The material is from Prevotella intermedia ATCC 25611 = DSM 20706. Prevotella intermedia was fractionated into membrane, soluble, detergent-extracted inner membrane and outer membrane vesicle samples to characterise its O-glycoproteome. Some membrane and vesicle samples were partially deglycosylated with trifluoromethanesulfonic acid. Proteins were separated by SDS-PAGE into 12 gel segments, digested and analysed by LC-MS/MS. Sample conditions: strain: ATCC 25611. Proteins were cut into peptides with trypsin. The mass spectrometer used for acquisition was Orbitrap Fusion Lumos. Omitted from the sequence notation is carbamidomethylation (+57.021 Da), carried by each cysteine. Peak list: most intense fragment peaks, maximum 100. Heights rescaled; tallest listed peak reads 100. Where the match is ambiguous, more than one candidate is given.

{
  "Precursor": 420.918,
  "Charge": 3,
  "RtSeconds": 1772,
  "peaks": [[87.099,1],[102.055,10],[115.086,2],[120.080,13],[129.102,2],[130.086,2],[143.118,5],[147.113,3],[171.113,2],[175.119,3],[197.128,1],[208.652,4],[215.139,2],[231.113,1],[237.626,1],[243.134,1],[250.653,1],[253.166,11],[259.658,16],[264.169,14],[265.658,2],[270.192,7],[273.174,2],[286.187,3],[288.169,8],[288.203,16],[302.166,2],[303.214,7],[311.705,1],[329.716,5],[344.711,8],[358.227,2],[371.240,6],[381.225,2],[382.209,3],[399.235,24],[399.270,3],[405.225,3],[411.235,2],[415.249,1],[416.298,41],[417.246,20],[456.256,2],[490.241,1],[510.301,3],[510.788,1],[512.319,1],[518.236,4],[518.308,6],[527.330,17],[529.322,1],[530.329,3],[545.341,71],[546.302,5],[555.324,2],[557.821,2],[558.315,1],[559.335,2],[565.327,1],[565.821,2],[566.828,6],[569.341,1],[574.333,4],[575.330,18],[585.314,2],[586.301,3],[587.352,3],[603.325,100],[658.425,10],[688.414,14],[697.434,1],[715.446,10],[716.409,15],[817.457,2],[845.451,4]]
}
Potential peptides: {"LREFGLELRK": 0.99}
PTMs: none; Chemical formula: C57H97N17O15; Intensity explained: 80%; Bonds covered: 9 of 9; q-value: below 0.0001; Order taken from the database: none
Assigned peaks: 102.055 [imm(E)] | 120.080 [imm(F)] | 129.102 [y1-H2O] | 130.086 [y1-NH3] | 143.118 [int GL-CO] | 147.113 [y1] | 171.113 [int GL] | 208.652 [y3²⁺] | 215.139 [int LE-CO] | 243.134 [int LE] | 253.166 [b2-NH3] | 264.169 [y4-H2O²⁺] | 270.192 [b2] | 273.174 [y4²⁺] | 286.187 [y2-NH3] | 302.166 [b5²⁺] | 303.214 [y2] | 329.716 [y5²⁺] | 358.227 [y6²⁺] | 371.240 [a3] | 381.225 [b3-H2O] | 382.209 [b3-NH3] | 399.235 [b3] | 399.270 [y3-NH3] | 416.298 [y3] | 490.241 [int REFG] | 512.319 [int LELR] | 518.308 [a4] | 527.330 [y4-H2O] | 545.341 [y4] | 546.302 [b4] | 557.821 [b9²⁺] | 565.327 [y9-H2O²⁺] | 565.821 [y9-NH3²⁺] | 574.333 [y9²⁺] | 575.330 [a5] | 585.314 [b5-H2O] | 586.301 [b5-NH3] | 603.325 [b5] | 658.425 [y5] | 688.414 [a6] | 697.434 [y6-H2O] | 715.446 [y6] | 716.409 [b6] | 817.457 [a7] | 845.451 [b7]